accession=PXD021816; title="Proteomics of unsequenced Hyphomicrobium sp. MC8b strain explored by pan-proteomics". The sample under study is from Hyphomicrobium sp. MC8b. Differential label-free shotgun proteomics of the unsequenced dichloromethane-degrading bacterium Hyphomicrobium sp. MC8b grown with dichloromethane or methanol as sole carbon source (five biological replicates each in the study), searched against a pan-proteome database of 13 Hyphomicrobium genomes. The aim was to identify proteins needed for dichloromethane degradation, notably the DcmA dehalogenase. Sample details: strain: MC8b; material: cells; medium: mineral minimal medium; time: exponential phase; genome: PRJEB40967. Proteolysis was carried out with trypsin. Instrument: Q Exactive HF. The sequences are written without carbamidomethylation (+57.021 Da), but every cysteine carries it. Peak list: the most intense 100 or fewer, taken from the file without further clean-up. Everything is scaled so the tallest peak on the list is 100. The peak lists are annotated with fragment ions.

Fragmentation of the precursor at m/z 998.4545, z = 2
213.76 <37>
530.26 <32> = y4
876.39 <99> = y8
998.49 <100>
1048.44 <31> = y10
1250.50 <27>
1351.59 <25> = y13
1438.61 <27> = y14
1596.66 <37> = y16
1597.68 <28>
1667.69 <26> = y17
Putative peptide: GASLAGTSTTTGDGGMTPEER
Probability: 45%
Also possible: GASIAGTSTTTGDGGMTPEER 45%
I/L variants: identical fragment masses.
Observed mass: 1994.894 Da